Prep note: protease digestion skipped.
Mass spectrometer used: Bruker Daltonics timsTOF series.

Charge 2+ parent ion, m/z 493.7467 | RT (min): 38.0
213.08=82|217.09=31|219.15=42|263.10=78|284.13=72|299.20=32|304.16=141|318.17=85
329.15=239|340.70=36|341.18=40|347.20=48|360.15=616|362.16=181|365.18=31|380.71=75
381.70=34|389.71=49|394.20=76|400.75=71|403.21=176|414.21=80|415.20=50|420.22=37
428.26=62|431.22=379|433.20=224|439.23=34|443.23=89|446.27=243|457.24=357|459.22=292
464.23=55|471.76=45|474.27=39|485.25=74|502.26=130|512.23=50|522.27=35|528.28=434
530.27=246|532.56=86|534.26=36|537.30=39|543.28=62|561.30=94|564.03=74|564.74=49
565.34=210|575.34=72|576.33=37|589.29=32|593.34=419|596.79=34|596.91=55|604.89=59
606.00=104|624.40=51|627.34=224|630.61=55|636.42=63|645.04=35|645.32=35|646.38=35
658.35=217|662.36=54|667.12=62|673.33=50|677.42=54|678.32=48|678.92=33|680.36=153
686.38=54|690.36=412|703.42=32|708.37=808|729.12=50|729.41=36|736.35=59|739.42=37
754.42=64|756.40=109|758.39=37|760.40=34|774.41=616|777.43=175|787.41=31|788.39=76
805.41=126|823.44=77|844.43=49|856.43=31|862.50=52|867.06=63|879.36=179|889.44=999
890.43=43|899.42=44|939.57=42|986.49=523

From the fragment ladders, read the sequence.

The precursor at m/z 493.7467, charge 2+, has a neutral mass of 985.479 Da.

With water plus a proton (19.018) as the starting point, the y ladder from the C-terminus reads:
y2 329.15: +310.13 = a gap, perhaps F + Y
y3 457.24: +128.09 = K
y4 528.28: +71.04 = A
y5 627.34: +99.06 = V
y6 774.41: +147.07 = F
y7 889.44: +115.03 = D
Beyond the last y ion, up to the whole peptide (MH+): 97.05 = P

Series: b; read from: N-terminus; start: a proton (1.007):
b2 213.08: +212.07 = a gap, perhaps D + P
b3 360.15: +147.07 = F
b4 459.22: +99.07 = V
b5 530.27: +71.05 = A
b6 658.35: +128.08 = K
b7 805.41: +147.06 = F
From the last b ion to the whole peptide (MH+, less water): 163.07 = Y

The peptide assignment is PDFVAKFY, for which the calculated mass is 985.491 Da.

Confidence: 99%
Assignments:
213.08 b2
299.20 VAK internal
329.15 y2
347.20 AKF internal
360.15 b3
362.16 DFV internal
394.20 b7-H2O++
403.21 b7++
433.20 DFVA internal
439.23 y3-H2O
446.27 FVAK internal
457.24 y3
459.22 b4
502.26 a5
528.28 y4
530.27 b5
627.34 y5
658.35 b6
774.41 y6
777.43 a7
787.41 b7-H2O
788.39 b7-NH3
805.41 b7
889.44 y7
890.43 y7 M+1
986.49 prec